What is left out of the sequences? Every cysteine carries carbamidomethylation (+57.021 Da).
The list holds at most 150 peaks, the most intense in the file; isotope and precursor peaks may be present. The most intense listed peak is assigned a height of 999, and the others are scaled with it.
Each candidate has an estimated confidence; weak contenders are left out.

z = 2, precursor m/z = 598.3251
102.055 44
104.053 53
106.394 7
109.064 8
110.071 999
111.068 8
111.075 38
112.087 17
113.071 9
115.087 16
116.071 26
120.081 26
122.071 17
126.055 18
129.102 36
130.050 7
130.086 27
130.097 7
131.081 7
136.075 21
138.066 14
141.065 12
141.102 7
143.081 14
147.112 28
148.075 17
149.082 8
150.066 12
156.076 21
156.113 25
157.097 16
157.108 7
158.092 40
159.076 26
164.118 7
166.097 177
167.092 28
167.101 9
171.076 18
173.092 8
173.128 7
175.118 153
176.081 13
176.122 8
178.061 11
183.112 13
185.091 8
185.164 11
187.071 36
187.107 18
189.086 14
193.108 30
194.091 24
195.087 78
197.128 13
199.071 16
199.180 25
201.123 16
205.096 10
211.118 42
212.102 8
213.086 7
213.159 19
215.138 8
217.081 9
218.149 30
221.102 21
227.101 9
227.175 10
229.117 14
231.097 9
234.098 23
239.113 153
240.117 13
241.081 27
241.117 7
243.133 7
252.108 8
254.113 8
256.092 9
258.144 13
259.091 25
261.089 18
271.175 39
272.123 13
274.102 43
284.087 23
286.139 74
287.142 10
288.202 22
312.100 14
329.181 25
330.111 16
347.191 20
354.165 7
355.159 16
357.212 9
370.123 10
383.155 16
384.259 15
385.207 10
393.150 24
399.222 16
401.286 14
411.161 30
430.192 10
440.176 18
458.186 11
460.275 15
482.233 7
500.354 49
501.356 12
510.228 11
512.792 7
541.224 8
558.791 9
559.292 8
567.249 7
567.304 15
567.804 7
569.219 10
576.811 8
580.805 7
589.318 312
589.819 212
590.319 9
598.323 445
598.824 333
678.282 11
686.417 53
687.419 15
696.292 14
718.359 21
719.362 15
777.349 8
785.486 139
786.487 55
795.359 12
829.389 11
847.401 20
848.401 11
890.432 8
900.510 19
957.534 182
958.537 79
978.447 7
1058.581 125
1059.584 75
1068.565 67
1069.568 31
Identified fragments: H immonium = 110.071; p(2+) = 598.323; p(2+) M+1 = 598.824; p-H2O(2+) = 589.318; p-H2O(2+) M+1 = 589.819; y9 = 957.534; y1 = 175.118; b2 = 239.113; y7 = 785.486; y10 = 1058.581; y9 M+1 = 958.537; y10 M+1 = 1059.584; int. VGE = 286.139; y7 M+1 = 786.487; y6 = 686.417; y4 = 500.354; E immonium = 102.055; int. TGD = 274.102; a2 = 211.118; y1-NH3 = 158.092; y2-NH3 = 271.175; H immonium M+1 = 111.075; int. GE = 187.071; int. VG-CO = 129.102; b4 = 411.161; int. TG = 159.076; int. LI-CO = 199.180; b4-H2O = 393.150; y2 = 288.202; b2-H2O = 221.102; int. VL = 213.159; y8 = 900.510; R-NH3 immonium = 112.087; int. GEVL = 399.222; int. VG = 157.097; int. EV-CO = 201.123; y6 M+1 = 687.419; y3-NH3 = 384.259; b7 = 696.292; y3 = 401.286; int. EV = 229.117; int. GDV = 272.123; b2 M+1 = 240.117; y4 M+1 = 501.356; int. TG-H2O = 141.065; b8 = 795.359; b5 = 510.228; int. VL-CO = 185.164; b7-H2O = 678.282; int. LI = 227.175; int. VGEV = 385.207; int. VGE M+1 = 287.142; p-H2O(2+) M+2 = 590.319; int. TGD-H2O = 256.092; y1 M+1 = 176.122; b8-H2O = 777.349; b9-H2O = 890.432; y1-H2O = 157.108; a5 = 482.233; b6 = 567.249; int. TG-CO = 131.081
Candidate: HTGDVGEVLIR (0.99)
Molecular formula: C51H86N16O17
Calculated mass: 1194.6357 Da
Precursor error: -0.0 ppm
Explained intensity: 73%
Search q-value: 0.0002
Protein match: Sm protein F (bma-snr-5, A0A0K0J065)

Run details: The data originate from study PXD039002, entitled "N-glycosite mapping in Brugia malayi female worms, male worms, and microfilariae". The sample comes from Brugia malayi. Recorded for this sample: material: microfilariae; time: microfilariae; treatment: PNGase F deglycosylation in 18O water; extract: total tryptic peptides (no enrichment). Enzymatic digestion was performed using trypsin. Data were collected with HCD fragmentation on Q Exactive.